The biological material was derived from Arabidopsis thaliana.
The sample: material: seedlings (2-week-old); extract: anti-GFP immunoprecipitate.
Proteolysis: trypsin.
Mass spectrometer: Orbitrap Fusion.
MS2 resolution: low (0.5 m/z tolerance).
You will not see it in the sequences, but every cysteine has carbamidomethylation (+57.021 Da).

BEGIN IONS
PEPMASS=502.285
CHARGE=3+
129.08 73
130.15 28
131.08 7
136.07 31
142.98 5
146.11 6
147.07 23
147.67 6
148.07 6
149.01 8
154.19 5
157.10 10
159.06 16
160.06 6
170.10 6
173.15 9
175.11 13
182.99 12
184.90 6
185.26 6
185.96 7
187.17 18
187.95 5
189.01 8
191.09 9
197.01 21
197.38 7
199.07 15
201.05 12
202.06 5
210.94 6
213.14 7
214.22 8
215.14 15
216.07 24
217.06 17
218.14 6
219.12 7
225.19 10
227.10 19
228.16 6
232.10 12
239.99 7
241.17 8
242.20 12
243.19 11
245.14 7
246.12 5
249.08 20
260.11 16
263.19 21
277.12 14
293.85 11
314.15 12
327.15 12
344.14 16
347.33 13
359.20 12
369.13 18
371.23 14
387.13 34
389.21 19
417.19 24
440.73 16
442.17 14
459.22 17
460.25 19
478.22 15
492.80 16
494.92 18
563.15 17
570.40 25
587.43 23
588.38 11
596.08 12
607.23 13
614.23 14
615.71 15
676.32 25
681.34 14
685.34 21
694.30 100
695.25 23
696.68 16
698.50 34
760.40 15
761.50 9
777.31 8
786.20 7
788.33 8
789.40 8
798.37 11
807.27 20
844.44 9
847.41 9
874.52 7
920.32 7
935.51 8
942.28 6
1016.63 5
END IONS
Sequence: KILSQQISEMSIK (very strong, 99%)
PTMs: none
Molecular formula: C65H117N17O21S
Monoisotopic mass: 1503.8331 Da
Bond coverage: 10 of 12
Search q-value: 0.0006
Neutral mass: 1503.833 Da
Order not shown by the fragments: K1-I2, L3-S4
What each peak is: 694.30 [y6]; 129.08 [y1-H2O]; 698.50 [b6]; 570.40 [b5]; 147.07 [y1]; 695.25 [y6 13C]; 807.27 [y7]; 260.11 [y2]; 478.22 [y4]; 442.17 [b4]; 607.23 [y5]; 347.33 [y3]; 242.20 [b2]; 327.15 [a3]; 214.22 [a2]; 789.40 [y7-H2O]; 935.51 [y8]